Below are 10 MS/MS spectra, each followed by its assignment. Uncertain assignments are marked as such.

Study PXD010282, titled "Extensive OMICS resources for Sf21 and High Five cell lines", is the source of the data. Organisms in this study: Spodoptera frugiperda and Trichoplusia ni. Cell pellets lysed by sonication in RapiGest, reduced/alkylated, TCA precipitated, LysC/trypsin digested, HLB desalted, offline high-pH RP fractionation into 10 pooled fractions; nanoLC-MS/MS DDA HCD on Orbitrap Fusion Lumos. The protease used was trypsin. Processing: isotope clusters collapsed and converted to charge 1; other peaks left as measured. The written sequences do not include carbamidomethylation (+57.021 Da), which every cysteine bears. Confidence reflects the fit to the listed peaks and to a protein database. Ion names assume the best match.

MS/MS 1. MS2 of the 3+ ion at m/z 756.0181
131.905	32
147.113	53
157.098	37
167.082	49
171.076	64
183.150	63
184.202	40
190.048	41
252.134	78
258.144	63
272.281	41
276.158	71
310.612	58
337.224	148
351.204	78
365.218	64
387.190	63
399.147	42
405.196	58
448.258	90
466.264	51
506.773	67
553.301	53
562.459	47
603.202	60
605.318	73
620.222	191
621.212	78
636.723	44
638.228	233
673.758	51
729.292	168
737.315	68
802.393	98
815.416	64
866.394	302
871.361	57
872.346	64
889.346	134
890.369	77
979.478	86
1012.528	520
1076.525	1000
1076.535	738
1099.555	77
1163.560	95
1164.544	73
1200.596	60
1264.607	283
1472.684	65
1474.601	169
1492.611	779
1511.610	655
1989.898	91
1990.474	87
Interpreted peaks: [(147.113, "y1 +K"), (276.158, "y2 +E"), (405.196, "y3 +E"), (605.318, "y5 +SI"), (866.394, "y7 +NM(ox)"), (979.478, "y8 +L"), (1076.525, "y9 +P"), (1163.560, "y10 +S"), (1264.607, "y11 +T"), (638.228, "b6"), (889.346, "b9 +PPG"), (258.144, "y2-H2O"), (387.190, "y3-H2O"), (802.393, "y7-CH4SO"), (1012.528, "y9-CH4SO"), (1989.898, "y19-NH3"), (620.222, "b6-H2O"), (621.212, "b6-NH3"), (871.361, "b9-H2O"), (252.134, "int PPG"), (365.218, "int PPGL"), (466.264, "int PPGLT"), (553.301, "int PPGLTS")]
Proposed sequence: QMSM(ox)GSPPGLTSPLNM(ox)SIEEK (confidence 0.55); else QM(ox)SMGSPPGLTSPLNM(ox)SIEEK (confidence 0.45)

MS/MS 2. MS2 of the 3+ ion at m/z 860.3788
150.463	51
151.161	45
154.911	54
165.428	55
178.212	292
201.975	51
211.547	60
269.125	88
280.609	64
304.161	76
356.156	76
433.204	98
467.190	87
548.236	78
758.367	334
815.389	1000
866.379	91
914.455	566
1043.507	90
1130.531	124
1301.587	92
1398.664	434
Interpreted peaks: [(304.161, "y2 +ER"), (433.204, "y3 +E"), (548.236, "y4 +D"), (758.367, "y6 +PL"), (815.389, "y7 +G"), (914.455, "y8 +V"), (1043.507, "y9 +E"), (1130.531, "y10 +S"), (1301.587, "y12 +GN"), (1398.664, "y13 +P"), (866.379, "b8"), (269.125, "int PGN"), (356.156, "int PGNS")]
Proposed sequence: FAM(ox)EATQAEDAPGNSEVGPLDEER (confidence 0.90)
Modified residues: oxidation on M3
Theoretical neutral mass: 2578.1129 Da
Cleavages seen: 11 of 23
Organism: Trichoplusia ni

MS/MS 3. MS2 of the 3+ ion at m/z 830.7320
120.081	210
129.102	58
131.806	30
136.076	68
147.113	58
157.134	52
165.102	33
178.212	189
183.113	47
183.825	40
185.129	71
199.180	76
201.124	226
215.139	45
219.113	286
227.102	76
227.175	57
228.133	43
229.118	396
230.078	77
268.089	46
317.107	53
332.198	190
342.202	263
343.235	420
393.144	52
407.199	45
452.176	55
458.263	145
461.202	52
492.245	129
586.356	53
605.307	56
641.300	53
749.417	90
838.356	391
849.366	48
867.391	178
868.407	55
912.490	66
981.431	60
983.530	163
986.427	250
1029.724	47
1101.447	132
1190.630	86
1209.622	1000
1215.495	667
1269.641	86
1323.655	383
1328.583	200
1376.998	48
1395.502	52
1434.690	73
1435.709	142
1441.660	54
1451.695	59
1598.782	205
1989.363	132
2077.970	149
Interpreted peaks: [(147.113, "y1 +K"), (343.235, "y3 +PV"), (458.263, "y4 +D"), (586.356, "y5 +K"), (749.417, "y6 +Y"), (912.490, "y7 +Y"), (983.530, "y8 +A"), (1209.622, "y10 +PE"), (605.307, "y10^2"), (1323.655, "y11 +N"), (1451.695, "y12 +Q"), (1598.782, "y13 +F"), (2077.970, "y17"), (229.118, "b2 +LD"), (342.202, "b3 +L"), (129.102, "y1-H2O"), (1434.690, "y12-NH3"), (201.124, "a2"), (157.134, "int LA-CO"), (185.129, "int LA"), (227.102, "int PE"), (230.078, "int DN"), (317.107, "int SDN"), (461.202, "int PEAY"), (120.081, "immonium F"), (136.076, "immonium Y")]
Proposed sequence: LDLASDNYFQNPEAYYKDPVK (confidence 0.99)
Modified residues: none
Theoretical neutral mass: 2489.1751 Da
Cleavages seen: 14 of 20

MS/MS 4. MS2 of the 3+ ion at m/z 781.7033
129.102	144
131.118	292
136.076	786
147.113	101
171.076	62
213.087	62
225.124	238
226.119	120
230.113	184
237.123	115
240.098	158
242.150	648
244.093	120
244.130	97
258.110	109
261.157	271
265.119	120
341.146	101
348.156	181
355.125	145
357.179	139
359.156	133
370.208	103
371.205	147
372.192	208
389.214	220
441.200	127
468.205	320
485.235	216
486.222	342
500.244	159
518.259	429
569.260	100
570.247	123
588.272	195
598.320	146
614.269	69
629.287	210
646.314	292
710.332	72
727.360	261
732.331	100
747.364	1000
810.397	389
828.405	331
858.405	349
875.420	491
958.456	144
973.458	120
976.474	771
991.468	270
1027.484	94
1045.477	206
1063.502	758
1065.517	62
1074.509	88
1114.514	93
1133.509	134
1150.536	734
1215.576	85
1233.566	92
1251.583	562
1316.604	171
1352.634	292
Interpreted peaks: [(147.113, "y1 +K"), (261.157, "y2 +N"), (389.214, "y3 +Q"), (518.259, "y4 +E"), (646.314, "y5 +Q"), (747.364, "y6 +T"), (875.420, "y7 +Q"), (976.474, "y8 +T"), (1063.502, "y9 +S"), (1150.536, "y10 +S"), (1251.583, "y11 +T"), (1352.634, "y12 +T"), (242.150, "b2 +LQ"), (370.208, "b3 +Q"), (485.235, "b4 +D"), (598.320, "b5 +L"), (727.360, "b6 +E"), (828.405, "b7 +T"), (991.468, "b8 +Y"), (129.102, "y1-H2O"), (244.130, "y2-NH3"), (371.205, "y3-H2O"), (372.192, "y3-NH3"), (500.244, "y4-H2O"), (629.287, "y5-NH3"), (858.405, "y7-NH3"), (958.456, "y8-H2O"), (1045.477, "y9-H2O"), (1133.509, "y10-NH3"), (1233.566, "y11-H2O"), (225.124, "b2-NH3"), (468.205, "b4-NH3"), (710.332, "b6-NH3"), (810.397, "b7-H2O"), (973.458, "b8-H2O"), (1074.509, "b9-H2O"), (230.113, "int TQ"), (237.123, "int TY-CO"), (240.098, "int QE-H2O"), (244.093, "int QD"), (258.110, "int QE"), (265.119, "int TY"), (341.146, "int TQE-H2O"), (357.179, "int QDL"), (359.156, "int TQE"), (486.222, "int QDLE"), (136.076, "immonium Y")]
Proposed sequence: LQQDLETYTTSSTQTQEQNK (confidence 0.99)
Modified residues: none
Theoretical neutral mass: 2342.0874 Da
Cleavages seen: 18 of 19
Organism: Trichoplusia ni

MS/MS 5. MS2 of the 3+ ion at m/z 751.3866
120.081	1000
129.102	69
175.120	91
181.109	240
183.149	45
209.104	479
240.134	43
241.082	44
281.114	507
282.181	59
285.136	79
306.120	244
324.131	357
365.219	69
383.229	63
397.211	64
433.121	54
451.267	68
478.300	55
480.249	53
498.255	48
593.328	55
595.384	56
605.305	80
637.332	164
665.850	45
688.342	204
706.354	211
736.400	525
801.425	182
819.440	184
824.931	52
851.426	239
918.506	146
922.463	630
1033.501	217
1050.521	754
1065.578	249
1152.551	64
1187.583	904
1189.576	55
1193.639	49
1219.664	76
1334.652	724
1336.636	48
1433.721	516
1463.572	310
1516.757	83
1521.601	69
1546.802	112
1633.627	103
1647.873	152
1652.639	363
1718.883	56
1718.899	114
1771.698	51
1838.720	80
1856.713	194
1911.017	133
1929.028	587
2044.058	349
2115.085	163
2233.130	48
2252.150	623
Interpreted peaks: [(175.120, "y1 +R"), (451.267, "y3 +YI"), (637.332, "y5 +GE"), (736.400, "y6 +V"), (851.426, "y7 +D"), (922.463, "y8 +A"), (1050.521, "y9 +Q"), (1187.583, "y10 +H"), (1334.652, "y11 +F"), (1433.721, "y12 +V"), (1546.802, "y13 +I"), (1718.883, "y15 +AT"), (1929.028, "y17 +PL"), (2044.058, "y18 +D"), (2115.085, "y19 +A"), (209.104, "b2 +HA"), (324.131, "b3 +D"), (605.305, "b6 +PLA"), (706.354, "b7 +T"), (819.440, "b8 +I"), (918.506, "b9 +V"), (1065.578, "b10 +F"), (665.850, "b12^2 +HQ"), (1516.757, "b14 +AD"), (1033.501, "y9-NH3"), (1911.017, "y17-H2O"), (306.120, "b3-H2O"), (688.342, "b7-H2O"), (801.425, "b8-H2O"), (181.109, "a2"), (2252.150, "parent"), (282.181, "int PLA"), (285.136, "int FH"), (383.229, "int PLAT"), (397.211, "int ADPL"), (595.384, "int PLATIV"), (120.081, "immonium F")]
Proposed sequence: HADPLATIVFHQADVGEYIR (confidence 0.99)
Modified residues: none
Theoretical neutral mass: 2251.1386 Da
Cleavages seen: 16 of 19

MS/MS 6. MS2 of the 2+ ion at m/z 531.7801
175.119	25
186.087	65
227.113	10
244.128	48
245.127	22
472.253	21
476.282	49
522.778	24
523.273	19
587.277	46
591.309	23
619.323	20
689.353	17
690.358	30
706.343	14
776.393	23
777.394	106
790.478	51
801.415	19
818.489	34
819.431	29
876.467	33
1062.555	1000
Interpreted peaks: [(175.119, "y1 +R"), (476.282, "y4 +TLS"), (591.309, "y5 +D"), (706.343, "y6 +D"), (819.431, "y7 +L"), (472.253, "b4"), (587.277, "b5 +D"), (801.415, "b7 +TL"), (245.127, "y2-NH3"), (227.113, "b2-NH3"), (522.778, "parent-H2O^2"), (523.273, "parent-NH3^2"), (1062.555, "parent")]
Proposed sequence: SRLDDTLSR (confidence 0.99)
Modified residues: none
Theoretical neutral mass: 1061.5465 Da
Cleavages seen: 6 of 8

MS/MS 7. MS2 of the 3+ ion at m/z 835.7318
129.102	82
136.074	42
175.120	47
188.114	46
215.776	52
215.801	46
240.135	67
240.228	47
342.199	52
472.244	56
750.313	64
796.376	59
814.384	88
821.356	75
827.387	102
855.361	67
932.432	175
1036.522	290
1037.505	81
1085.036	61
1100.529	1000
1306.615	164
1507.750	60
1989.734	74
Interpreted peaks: [(932.432, "y8"), (1100.529, "y10 +PA"), (750.313, "b7"), (821.356, "b8 +A"), (1306.615, "b12"), (129.102, "y1-H2O"), (814.384, "b16-NH3^2"), (240.135, "int PAA"), (472.244, "int KDEV")]
Proposed sequence: AAMEEFAAIKDEVPAAMM(ox)EAHVK (confidence 0.40); else AAMEEFAAIKDEVPAAM(ox)MEAHVK (confidence 0.20); else something unlisted (confidence 0.40)

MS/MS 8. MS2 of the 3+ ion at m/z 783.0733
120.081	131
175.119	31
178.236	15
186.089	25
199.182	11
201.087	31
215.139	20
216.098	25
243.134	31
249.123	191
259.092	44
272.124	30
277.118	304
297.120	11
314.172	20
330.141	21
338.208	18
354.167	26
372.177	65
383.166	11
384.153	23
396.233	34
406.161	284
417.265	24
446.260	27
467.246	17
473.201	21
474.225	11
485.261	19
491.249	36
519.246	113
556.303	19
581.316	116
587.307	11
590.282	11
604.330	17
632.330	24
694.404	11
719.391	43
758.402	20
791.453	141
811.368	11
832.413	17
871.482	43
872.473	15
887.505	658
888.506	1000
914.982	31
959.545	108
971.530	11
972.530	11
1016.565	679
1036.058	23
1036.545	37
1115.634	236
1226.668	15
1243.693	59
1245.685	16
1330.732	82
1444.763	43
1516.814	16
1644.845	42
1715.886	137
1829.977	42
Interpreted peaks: [(175.119, "y1 +R"), (581.316, "y5"), (694.404, "y6 +L"), (791.453, "y7 +P"), (396.233, "y7^2"), (888.506, "y8 +P"), (959.545, "y9 +A"), (1016.565, "y10 +G"), (1115.634, "y11 +V"), (1243.693, "y12 +Q"), (1330.732, "y13 +S"), (1444.763, "y14 +N"), (758.402, "y15^2 +A"), (1644.845, "y16 +E"), (1715.886, "y17 +A"), (914.982, "y18^2 +L"), (971.530, "y19^2 +L"), (1036.058, "y20^2 +E"), (277.118, "b2 +FE"), (406.161, "b3 +E"), (519.246, "b4 +L"), (632.330, "b5 +L"), (832.413, "b7 +AE"), (871.482, "y8-NH3"), (1226.668, "y12-NH3"), (249.123, "a2"), (491.249, "a4"), (186.089, "int AN"), (201.087, "int AE"), (215.139, "int EL-CO"), (216.098, "int SQ"), (243.134, "int EL"), (259.092, "int EE"), (272.124, "int AEA"), (314.172, "int LAE"), (330.141, "int NSQ"), (354.167, "int EEL-H2O"), (372.177, "int EEL"), (485.261, "int EELL"), (120.081, "immonium F")]
Proposed sequence: FEELLAEANSQVGAPPLHPTAR (confidence 0.99)
Modified residues: none
Theoretical neutral mass: 2346.1968 Da
Cleavages seen: 17 of 21

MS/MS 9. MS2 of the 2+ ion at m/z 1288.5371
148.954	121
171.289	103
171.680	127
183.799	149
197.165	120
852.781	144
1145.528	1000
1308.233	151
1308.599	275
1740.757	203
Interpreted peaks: [(1145.528, "y10"), (1308.599, "y11 +Y"), (1740.757, "y15")]
Proposed sequence: YEEDLWTDTDYPSSYGSQTYR (confidence 0.60); else something unlisted (confidence 0.40)

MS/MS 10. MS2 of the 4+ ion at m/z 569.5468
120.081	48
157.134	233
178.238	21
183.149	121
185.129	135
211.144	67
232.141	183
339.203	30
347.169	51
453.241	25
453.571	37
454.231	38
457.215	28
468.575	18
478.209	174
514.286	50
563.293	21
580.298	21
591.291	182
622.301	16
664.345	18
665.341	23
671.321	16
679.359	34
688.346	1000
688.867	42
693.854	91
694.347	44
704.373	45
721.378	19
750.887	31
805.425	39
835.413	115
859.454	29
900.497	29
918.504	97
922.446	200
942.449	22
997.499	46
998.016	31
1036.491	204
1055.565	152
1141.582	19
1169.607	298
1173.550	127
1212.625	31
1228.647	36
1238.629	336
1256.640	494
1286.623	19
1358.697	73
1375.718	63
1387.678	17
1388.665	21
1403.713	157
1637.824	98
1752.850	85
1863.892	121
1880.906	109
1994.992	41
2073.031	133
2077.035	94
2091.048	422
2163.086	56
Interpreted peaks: [(232.141, "y2 +GR"), (347.169, "y3 +D"), (478.209, "y4 +M"), (591.291, "y5 +L"), (688.346, "y6 +P"), (835.413, "y7 +F"), (922.446, "y8 +S"), (1036.491, "y9 +N"), (1173.550, "y10 +H"), (1286.623, "y11 +L"), (1387.678, "y12 +T"), (694.347, "y12^2"), (750.887, "y13^2 +I"), (1637.824, "y14 +H"), (1752.850, "y15 +D"), (1880.906, "y16 +Q"), (997.499, "y17^2 +L"), (665.341, "y17^3"), (2091.048, "y18 +P"), (185.129, "b2 +LA"), (671.321, "y6-NH3"), (1863.892, "y16-NH3"), (2073.031, "y18-H2O"), (157.134, "a2"), (183.149, "int PL-CO"), (211.144, "int PL"), (339.203, "int PLQ"), (454.231, "int PLQD"), (457.215, "int PLMD"), (704.373, "int PLQDHI"), (120.081, "immonium F")]
Proposed sequence: LAPLQDHITLHNSFPLMDGR (confidence 0.99)
Modified residues: none
Theoretical neutral mass: 2274.1579 Da
Cleavages seen: 17 of 19
Organism: Trichoplusia ni